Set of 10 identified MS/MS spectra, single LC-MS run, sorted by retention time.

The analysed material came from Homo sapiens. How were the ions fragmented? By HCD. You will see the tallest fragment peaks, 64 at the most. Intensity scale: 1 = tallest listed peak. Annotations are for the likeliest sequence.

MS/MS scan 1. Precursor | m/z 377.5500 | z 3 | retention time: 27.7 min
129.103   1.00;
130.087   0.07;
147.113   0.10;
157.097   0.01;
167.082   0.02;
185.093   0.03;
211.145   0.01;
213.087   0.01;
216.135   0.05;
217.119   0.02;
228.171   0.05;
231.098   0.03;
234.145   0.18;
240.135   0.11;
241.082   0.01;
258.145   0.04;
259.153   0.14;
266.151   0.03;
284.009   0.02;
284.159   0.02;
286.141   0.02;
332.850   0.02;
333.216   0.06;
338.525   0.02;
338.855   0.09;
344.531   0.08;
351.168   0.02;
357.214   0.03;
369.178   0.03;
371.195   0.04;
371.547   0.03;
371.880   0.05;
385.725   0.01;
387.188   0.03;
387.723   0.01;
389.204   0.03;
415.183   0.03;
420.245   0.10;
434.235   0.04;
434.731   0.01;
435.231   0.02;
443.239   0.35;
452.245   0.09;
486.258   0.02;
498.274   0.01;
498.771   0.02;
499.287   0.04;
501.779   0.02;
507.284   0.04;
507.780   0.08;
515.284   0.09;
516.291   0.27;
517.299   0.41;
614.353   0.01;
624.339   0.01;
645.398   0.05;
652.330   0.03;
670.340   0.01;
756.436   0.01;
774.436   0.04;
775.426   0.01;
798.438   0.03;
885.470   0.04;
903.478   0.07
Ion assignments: y1+ +K = 147.11 | y2+ +S = 234.15 | y3+ +V = 333.22 | y4+ +S = 420.25 | y5+ +P = 517.30 | y5++ = 259.15 | y6+ +K = 645.40 | y7+ +E = 774.44 | y7++ = 387.72 | y8+ +E = 903.48 | y8++ = 452.25 | y9++ +K = 516.29 | y9+++ = 344.53 | b2+ +VK = 228.17 | b3+ +E = 357.21 | b4+ +E = 486.26 | b5+ +K = 614.35 | b7+ +PS = 798.44 | y1-H2O+ = 129.10 | y1-NH3+ = 130.09 | y2-H2O+ = 216.14 | y2-NH3+ = 217.12 | y5-H2O+ = 499.29 | y8-H2O+ = 885.47 | y8-H2O++ = 443.24 | y9-H2O++ = 507.28 | y9-NH3++ = 507.78 | b2-NH3+ = 211.15 | precursor-H2O+++ = 371.55 | precursor-NH3+++ = 371.88 | internal PS-CO = 157.10 | internal PS-H2O = 167.08 | internal PS = 185.09 | internal KE-H2O = 240.14 | internal KE = 258.15 | internal PSV-H2O = 266.15 | internal PSV = 284.16 | internal KEE-H2O = 369.18 | internal PSVS = 371.20 | internal KEE = 387.19 | internal KEEK = 515.28
Suggested sequence: VKEEKPSVSK - 90%

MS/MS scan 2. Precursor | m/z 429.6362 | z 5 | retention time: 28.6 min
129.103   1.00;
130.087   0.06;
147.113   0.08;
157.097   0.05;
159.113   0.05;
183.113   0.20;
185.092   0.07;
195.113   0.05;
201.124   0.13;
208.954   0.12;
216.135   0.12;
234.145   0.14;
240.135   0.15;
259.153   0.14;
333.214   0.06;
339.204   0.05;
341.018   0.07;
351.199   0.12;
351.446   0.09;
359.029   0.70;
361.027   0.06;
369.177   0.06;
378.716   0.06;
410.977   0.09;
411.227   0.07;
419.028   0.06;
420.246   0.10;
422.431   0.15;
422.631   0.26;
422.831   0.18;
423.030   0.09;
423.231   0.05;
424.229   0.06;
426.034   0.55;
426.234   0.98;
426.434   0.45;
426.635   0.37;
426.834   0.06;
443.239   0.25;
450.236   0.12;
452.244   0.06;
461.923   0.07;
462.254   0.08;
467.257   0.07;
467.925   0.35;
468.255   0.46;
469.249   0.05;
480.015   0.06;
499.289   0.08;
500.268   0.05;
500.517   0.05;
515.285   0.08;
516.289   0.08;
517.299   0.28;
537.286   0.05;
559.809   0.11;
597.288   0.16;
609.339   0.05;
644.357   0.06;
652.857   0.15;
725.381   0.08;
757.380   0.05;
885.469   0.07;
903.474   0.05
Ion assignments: y1+ +K = 147.11 | y2+ +S = 234.15 | y3+ +V = 333.21 | y4+ +S = 420.25 | y5+ +P = 517.30 | y5++ = 259.15 | y8+ +EEK = 903.47 | y8++ = 452.24 | y9++ +K = 516.29 | y10++ +S = 559.81 | y11++ +V = 609.34 | y12++ +S = 652.86 | y13+++ +P = 467.93 | y1-H2O+ = 129.10 | y1-NH3+ = 130.09 | y2-H2O+ = 216.14 | y5-H2O+ = 499.29 | y5-NH3+ = 500.27 | y7-H2O++ = 378.72 | y8-H2O+ = 885.47 | y8-H2O++ = 443.24 | b3-H2O+ = 339.20 | b5-H2O+ = 597.29 | b6-H2O+ = 725.38 | a2+ = 201.12 | precursor-H2O^5 = 426.03 | precursor-NH3^5 = 426.23 | internal PS-CO = 157.10 | internal PS = 185.09 | internal KEEK = 515.29 | precursor-NH3^5 M+1 = 426.43 | precursor-NH3^5 M+2 = 426.64 | precursor-NH3^5 M+3 = 426.83 | y13+++ M+1 = 468.26
Suggested sequence: EVKEEKPSVSKEEKPSVSK - 99%

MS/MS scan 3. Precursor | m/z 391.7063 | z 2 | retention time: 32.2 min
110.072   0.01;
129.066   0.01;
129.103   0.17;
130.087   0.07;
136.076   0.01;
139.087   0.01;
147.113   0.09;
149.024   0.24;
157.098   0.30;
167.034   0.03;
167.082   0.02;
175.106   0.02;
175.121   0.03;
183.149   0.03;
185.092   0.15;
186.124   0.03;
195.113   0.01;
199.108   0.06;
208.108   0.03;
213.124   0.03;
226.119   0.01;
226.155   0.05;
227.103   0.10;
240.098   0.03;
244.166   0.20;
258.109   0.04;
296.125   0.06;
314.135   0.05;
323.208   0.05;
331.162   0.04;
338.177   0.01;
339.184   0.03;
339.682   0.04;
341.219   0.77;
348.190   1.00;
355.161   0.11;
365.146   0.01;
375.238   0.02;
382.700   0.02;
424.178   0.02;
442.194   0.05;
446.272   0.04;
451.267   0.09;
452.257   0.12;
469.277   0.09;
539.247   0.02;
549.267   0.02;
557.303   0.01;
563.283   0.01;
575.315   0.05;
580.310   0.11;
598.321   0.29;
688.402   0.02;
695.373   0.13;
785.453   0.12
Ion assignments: y1+ +K = 147.11 | y2+ +P = 244.17 | y3+ +P = 341.22 | y4+ +Q = 469.28 | y5+ +E = 598.32 | y6+ +P = 695.37 | y6++ = 348.19 | b2+ +SP = 185.09 | b3+ +E = 314.14 | b4+ +Q = 442.19 | b5+ +P = 539.25 | y1-H2O+ = 129.10 | y1-NH3+ = 130.09 | y2-H2O+ = 226.16 | y3-H2O+ = 323.21 | y4-H2O+ = 451.27 | y5-H2O+ = 580.31 | y6-H2O++ = 339.18 | b2-H2O+ = 167.08 | b3-H2O+ = 296.13 | a2+ = 157.10 | precursor-H2O++ = 382.70 | internal PP = 195.11 | internal PE-CO = 199.11 | internal QP = 226.12 | internal PE = 227.10 | internal EQ-H2O = 240.10 | internal EQ = 258.11 | internal PEQ = 355.16 | internal PEQPP = 549.27
Suggested sequence: SPEQPPK - 99%

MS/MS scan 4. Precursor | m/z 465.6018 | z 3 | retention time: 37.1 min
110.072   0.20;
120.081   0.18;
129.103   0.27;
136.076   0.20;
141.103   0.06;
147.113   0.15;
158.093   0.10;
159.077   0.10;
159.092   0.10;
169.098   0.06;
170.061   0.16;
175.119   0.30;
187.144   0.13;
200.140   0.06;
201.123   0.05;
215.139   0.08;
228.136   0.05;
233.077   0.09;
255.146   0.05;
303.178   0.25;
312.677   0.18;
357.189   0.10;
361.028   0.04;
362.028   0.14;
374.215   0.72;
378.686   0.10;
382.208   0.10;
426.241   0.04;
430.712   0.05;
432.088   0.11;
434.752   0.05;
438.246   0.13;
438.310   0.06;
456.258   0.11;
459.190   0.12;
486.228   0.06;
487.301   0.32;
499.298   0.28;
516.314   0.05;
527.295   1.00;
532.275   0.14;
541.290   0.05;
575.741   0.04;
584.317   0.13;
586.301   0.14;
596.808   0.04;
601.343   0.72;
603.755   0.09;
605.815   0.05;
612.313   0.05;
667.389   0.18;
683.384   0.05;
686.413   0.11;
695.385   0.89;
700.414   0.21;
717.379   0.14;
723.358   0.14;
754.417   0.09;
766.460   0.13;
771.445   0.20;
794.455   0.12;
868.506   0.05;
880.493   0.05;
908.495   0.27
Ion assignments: y1+ +R = 175.12 | y3+ +GA = 303.18 | y4+ +A = 374.22 | y5+ +L = 487.30 | y6+ +N = 601.34 | y7+ +V = 700.41 | y8+ +A = 771.45 | y9+ +P = 868.51 | y9++ = 434.75 | b4+ = 456.26 | b5+ +A = 527.30 | b6++ +P = 312.68 | b7+ +A = 695.39 | b8+ +V = 794.46 | b9+ +N = 908.50 | y1-NH3+ = 158.09 | y4-NH3+ = 357.19 | y6-NH3+ = 584.32 | y7-NH3+ = 683.38 | y8-NH3+ = 754.42 | y9-NH3++ = 426.24 | b4-H2O+ = 438.25 | b5-H2O++ = 255.15 | a5+ = 499.30 | a7+ = 667.39 | a8+ = 766.46 | internal AP-CO = 141.10 | internal AP = 169.10 | internal NL-CO = 200.14 | internal NL = 228.14 | internal PAVN = 382.21
Suggested sequence: RTPTAPAVNLAGAR - 99%

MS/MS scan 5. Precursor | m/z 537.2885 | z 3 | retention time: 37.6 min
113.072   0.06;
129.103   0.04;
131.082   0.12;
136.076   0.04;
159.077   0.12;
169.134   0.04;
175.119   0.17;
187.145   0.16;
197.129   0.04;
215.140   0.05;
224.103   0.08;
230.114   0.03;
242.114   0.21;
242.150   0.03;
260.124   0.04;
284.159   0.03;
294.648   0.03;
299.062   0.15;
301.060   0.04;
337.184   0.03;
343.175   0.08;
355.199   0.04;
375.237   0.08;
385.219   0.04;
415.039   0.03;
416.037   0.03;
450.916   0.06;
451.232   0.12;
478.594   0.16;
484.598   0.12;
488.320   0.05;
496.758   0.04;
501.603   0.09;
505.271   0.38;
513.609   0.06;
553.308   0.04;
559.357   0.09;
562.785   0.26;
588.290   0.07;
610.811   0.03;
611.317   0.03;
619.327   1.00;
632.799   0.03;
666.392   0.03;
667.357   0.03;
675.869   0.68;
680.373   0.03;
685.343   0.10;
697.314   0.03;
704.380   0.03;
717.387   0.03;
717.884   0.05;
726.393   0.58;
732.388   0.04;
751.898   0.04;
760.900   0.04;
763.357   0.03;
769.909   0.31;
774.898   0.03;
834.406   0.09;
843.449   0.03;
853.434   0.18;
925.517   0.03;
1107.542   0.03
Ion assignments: y1+ +R = 175.12 | y3+ +FE = 451.23 | y4+ +H = 588.29 | y4++ = 294.65 | y5+ +P = 685.34 | y5++ = 343.18 | y7+ +PA = 853.43 | y8++ +R = 505.27 | y9++ +D = 562.79 | y10++ +I = 619.33 | y11++ +L = 675.87 | y11+++ = 450.92 | y12++ +T = 726.39 | y12+++ = 484.60 | y13++ +S = 769.91 | y13+++ = 513.61 | b2+ +AS = 159.08 | b3+ +T = 260.12 | b9+ = 925.52 | y8-NH3++ = 496.76 | y9-NH3+ = 1107.54 | y10-NH3++ = 610.81 | y11-NH3++ = 667.36 | y12-H2O++ = 717.39 | y12-NH3++ = 717.88 | y13-H2O++ = 760.90 | b3-H2O+ = 242.11 | b4-H2O+ = 355.20 | a2+ = 131.08 | internal TL-CO = 187.15 | internal TL-H2O = 197.13 | internal TL = 215.14 | internal IDR = 385.22 | y10-NH3++ M+1 = 611.32
Suggested sequence: ASTLIDRPAPHFER - 99%

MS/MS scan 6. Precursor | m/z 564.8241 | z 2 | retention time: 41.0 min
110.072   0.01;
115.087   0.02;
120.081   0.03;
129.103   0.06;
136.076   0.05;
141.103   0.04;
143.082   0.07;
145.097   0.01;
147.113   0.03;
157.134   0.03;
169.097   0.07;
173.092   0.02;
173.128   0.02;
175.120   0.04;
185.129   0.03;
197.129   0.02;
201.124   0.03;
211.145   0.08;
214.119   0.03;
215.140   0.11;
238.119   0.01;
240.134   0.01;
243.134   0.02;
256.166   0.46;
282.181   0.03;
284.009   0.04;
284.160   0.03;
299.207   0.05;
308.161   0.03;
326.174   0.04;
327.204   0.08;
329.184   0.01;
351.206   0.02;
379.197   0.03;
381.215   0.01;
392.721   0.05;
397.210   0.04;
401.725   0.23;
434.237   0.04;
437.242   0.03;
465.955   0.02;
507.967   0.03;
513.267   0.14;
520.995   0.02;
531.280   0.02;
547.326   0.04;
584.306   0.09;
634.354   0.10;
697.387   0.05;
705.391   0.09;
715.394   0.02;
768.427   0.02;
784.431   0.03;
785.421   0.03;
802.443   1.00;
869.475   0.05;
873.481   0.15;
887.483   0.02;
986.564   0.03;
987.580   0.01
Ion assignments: y1+ +R = 175.12 | y4+ +TSA = 434.24 | y5+ +L = 547.33 | y6+ +S = 634.35 | y7+ +A = 705.39 | y8+ +P = 802.44 | y8++ = 401.73 | y9+ +A = 873.48 | y9++ = 437.24 | y10+ +L = 986.56 | b2+ +AA = 143.08 | b3+ +L = 256.17 | b4+ +A = 327.20 | y8-H2O+ = 784.43 | y8-NH3+ = 785.42 | y8-H2O++ = 392.72 | a2+ = 115.09 | a4+ = 299.21 | internal AP-CO = 141.10 | internal AL-CO = 157.13 | internal AP = 169.10 | internal SL-CO = 173.13 | internal AL = 185.13 | internal LT-H2O = 197.13 | internal SL = 201.12 | internal LT = 215.14 | internal APA = 240.13 | internal LAP = 282.18
Suggested sequence: AALAPASLTSAR - 99%

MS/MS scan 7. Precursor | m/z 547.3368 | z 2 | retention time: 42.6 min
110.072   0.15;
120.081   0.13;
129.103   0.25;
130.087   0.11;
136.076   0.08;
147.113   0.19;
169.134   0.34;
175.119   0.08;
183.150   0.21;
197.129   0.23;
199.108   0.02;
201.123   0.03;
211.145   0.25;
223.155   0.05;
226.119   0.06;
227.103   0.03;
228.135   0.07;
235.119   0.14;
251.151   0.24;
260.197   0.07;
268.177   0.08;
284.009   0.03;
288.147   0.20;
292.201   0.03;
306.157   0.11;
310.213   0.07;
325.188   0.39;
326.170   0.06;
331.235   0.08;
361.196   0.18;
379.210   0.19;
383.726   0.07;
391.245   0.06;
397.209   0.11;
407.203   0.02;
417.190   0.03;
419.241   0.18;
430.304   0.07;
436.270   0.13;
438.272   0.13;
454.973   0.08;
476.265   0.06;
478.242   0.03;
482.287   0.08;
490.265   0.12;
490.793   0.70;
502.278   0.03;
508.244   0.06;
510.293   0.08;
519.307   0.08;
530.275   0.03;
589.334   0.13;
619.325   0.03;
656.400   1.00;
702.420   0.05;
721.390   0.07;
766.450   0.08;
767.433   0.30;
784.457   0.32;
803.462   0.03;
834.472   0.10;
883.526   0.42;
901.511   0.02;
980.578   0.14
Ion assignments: y1+ +K = 147.11 | y2+ +L = 260.20 | y3+ +A = 331.24 | y4+ +V = 430.30 | y6+ +PE = 656.40 | y7+ +Q = 784.46 | y8+ +V = 883.53 | y9+ +P = 980.58 | y9++ = 490.79 | b2+ +LP = 211.15 | b3+ +V = 310.21 | b4+ +Q = 438.27 | b8+ = 834.47 | y1-H2O+ = 129.10 | y1-NH3+ = 130.09 | y7-H2O+ = 766.45 | y7-NH3+ = 767.43 | y7-H2O++ = 383.73 | b3-H2O+ = 292.20 | a2+ = 183.15 | internal PV-CO = 169.13 | internal PV = 197.13 | internal PE-CO = 199.11 | internal QP = 226.12 | internal PE = 227.10 | internal VQ = 228.14 | internal PVQ = 325.19 | internal PEV = 326.17 | internal PEVA = 397.21 | internal PEVAL = 510.29
Suggested sequence: LPVQPEVALK - 99%

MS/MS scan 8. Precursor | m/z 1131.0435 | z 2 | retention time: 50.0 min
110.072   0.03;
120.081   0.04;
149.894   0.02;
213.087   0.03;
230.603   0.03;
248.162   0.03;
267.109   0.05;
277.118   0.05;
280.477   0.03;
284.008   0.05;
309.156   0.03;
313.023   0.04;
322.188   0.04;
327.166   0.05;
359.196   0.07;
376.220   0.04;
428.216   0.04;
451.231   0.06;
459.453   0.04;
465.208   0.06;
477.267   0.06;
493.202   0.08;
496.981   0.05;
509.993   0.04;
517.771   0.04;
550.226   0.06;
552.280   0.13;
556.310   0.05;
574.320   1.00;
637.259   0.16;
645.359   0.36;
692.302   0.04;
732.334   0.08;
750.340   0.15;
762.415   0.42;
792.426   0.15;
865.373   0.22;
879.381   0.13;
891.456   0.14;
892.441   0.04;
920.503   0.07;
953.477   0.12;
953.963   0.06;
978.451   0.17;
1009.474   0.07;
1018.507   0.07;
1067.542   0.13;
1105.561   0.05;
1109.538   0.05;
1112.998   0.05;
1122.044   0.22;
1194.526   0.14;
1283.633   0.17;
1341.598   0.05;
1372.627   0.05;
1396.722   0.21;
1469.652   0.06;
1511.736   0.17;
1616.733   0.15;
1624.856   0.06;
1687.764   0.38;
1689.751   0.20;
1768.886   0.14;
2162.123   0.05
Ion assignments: y2+ +TK = 248.16 | y3+ +Q = 376.22 | y4+ +T = 477.27 | y5+ +P = 574.32 | y6+ +A = 645.36 | y7+ +F = 792.43 | y9+ +FQ = 1067.54 | y11+ +SE = 1283.63 | y12+ +L = 1396.72 | y13+ +D = 1511.74 | y16+ +GSI = 1768.89 | y17++ +H = 953.48 | b4+ = 493.20 | b5+ +G = 550.23 | b6+ +S = 637.26 | b7+ +I = 750.34 | b8+ +D = 865.37 | b9+ +L = 978.45 | b11+ +SE = 1194.53 | b12+ +F = 1341.60 | b13+ +Q = 1469.65 | b14+ +F = 1616.73 | b15+ +A = 1687.76 | y3-NH3+ = 359.20 | y5-H2O+ = 556.31 | y18-NH3++ = 1009.47 | b7-H2O+ = 732.33 | a4+ = 465.21 | precursor-H2O++ = 1122.04 | internal EH = 267.11 | internal EF = 277.12 | internal PTQ-H2O = 309.16 | internal PTQ = 327.17 | internal PTQT = 428.22 | imm. H = 110.07 | imm. F = 120.08
Suggested sequence: PEEHGSIDLSEFQFAPTQTK - 99%

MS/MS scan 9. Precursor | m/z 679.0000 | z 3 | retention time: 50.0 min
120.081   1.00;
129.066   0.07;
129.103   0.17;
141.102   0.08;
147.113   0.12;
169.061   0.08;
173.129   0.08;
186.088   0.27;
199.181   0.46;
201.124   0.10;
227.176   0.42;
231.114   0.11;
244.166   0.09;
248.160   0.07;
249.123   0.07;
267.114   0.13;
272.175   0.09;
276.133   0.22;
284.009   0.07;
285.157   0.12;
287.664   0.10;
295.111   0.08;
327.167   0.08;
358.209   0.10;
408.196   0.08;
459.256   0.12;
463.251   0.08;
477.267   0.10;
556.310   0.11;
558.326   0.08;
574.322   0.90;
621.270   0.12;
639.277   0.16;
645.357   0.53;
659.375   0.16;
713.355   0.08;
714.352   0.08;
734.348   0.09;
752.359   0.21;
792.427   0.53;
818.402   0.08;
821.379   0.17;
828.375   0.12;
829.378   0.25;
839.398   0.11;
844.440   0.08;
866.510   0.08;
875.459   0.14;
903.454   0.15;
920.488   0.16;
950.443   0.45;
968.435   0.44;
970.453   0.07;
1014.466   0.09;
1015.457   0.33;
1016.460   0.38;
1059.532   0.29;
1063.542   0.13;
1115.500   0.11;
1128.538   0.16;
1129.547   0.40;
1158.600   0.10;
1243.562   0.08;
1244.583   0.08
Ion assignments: y1+ +K = 147.11 | y2+ +T = 248.16 | y4+ +TQ = 477.27 | y5+ +P = 574.32 | y5++ = 287.66 | y6+ +A = 645.36 | y7+ +F = 792.43 | y8+ +Q = 920.49 | b6+ = 639.28 | b7+ +L = 752.36 | b8+ +S = 839.40 | b9+ +E = 968.44 | b10+ +F = 1115.50 | b11+ +Q = 1243.56 | y1-H2O+ = 129.10 | y3-H2O+ = 358.21 | y4-H2O+ = 459.26 | y5-H2O+ = 556.31 | y8-NH3+ = 903.45 | b6-H2O+ = 621.27 | b7-H2O+ = 734.35 | b8-H2O+ = 821.38 | internal SI-CO = 173.13 | internal SI = 201.12 | internal FQ = 276.13 | internal PTQ = 327.17 | imm. F = 120.08
Suggested sequence: EHGSIDLSEFQFAPTQTK - 99%

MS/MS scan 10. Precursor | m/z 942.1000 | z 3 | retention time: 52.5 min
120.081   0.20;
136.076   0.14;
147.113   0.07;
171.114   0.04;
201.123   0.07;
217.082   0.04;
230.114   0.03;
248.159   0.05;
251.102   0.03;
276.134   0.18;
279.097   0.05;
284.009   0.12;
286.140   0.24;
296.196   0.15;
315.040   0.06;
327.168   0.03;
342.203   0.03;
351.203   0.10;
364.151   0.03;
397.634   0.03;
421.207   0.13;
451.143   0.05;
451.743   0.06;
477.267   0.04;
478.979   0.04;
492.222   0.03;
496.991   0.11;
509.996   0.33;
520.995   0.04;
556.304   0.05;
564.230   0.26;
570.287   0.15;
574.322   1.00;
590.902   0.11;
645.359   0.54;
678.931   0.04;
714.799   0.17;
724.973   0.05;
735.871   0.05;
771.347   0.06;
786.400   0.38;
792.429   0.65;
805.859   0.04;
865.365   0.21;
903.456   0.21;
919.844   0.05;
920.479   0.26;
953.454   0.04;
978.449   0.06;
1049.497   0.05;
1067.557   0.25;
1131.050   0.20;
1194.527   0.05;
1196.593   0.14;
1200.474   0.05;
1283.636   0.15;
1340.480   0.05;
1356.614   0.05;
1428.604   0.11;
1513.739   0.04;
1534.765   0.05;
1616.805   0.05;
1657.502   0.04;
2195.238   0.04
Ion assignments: y1+ +K = 147.11 | y2+ +T = 248.16 | y4+ +TQ = 477.27 | y5+ +P = 574.32 | y6+ +A = 645.36 | y7+ +F = 792.43 | y8+ +Q = 920.48 | y9+ +F = 1067.56 | y10+ +E = 1196.59 | y11+ +S = 1283.64 | y20++ = 1131.05 | b2+ +LG = 171.11 | b3+ +D = 286.14 | b5+ +YD = 564.23 | b11+ = 1200.47 | b13+ +ID = 1428.60 | b13++ = 714.80 | b14++ +L = 771.35 | y5-H2O+ = 556.30 | y8-NH3+ = 903.46 | y8-H2O++ = 451.74 | b15-H2O++ = 805.86 | internal SI = 201.12 | internal SE = 217.08 | internal TQ = 230.11 | internal DY-CO = 251.10 | internal FQ = 276.13 | internal DY = 279.10 | internal PTQ = 327.17 | internal IDL = 342.20 | internal SEF = 364.15 | internal GDYD = 451.14 | imm. F = 120.08 | imm. Y = 136.08
Suggested sequence: LGDYDPEEHGSIDLSEFQFAPTQTK - 90%